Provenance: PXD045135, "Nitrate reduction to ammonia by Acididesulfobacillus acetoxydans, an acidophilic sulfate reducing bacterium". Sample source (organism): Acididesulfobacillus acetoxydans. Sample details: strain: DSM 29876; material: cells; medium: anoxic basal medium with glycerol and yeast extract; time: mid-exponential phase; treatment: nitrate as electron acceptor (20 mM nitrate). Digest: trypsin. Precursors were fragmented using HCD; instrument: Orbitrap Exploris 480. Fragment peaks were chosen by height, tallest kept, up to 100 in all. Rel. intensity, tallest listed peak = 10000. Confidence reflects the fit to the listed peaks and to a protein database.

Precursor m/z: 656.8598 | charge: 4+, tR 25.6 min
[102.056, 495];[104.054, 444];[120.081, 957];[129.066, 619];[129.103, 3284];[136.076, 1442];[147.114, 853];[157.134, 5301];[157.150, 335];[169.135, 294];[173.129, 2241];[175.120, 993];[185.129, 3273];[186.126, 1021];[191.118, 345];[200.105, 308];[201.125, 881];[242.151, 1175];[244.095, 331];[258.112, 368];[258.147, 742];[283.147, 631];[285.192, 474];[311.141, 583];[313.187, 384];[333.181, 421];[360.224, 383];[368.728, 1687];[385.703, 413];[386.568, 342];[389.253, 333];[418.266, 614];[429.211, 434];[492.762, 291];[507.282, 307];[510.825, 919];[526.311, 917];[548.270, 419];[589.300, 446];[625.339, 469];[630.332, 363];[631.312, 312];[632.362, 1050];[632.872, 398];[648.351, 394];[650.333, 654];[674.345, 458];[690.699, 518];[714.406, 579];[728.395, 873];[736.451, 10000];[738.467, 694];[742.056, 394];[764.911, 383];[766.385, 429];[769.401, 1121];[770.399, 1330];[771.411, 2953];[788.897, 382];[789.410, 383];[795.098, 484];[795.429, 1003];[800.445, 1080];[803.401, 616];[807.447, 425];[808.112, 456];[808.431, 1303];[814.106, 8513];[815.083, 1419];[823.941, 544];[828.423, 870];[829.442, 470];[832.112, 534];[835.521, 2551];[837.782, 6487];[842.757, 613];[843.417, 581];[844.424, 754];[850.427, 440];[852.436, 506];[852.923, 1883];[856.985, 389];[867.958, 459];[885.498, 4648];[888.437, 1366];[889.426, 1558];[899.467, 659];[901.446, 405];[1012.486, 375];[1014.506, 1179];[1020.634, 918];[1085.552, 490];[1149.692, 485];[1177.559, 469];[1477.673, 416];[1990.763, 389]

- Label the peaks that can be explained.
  {"y6": 736.45, "y21³⁺": 814.11, "y22³⁺": 837.78, "a2": 157.13, "b2": 185.13, "y19³⁺": 771.41, "y7": 835.52, "y6²⁺": 368.73, "imm Y": 136.08, "b3": 242.15, "y11²⁺": 632.36, "y3-H2O²⁺": 186.13, "y20³⁺ isotope": 795.43, "y1": 175.12, "y9²⁺": 510.83, "y9": 1020.63, "y4": 526.31, "y18³⁺": 728.40, "internal AG": 129.07, "y7²⁺": 418.27, "y17³⁺": 690.70, "imm E": 102.06, "y10": 1149.69, "y20³⁺": 795.10, "a4": 285.19, "internal NEGK": 429.21, "b4": 313.19, "internal GAE": 258.11, "b17³⁺": 630.33, "y3": 389.25, "internal NE": 244.10, "internal AGA": 200.11}

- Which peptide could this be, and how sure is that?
  1) LAGAEIARTEWYNEGKVPLHTLR	secure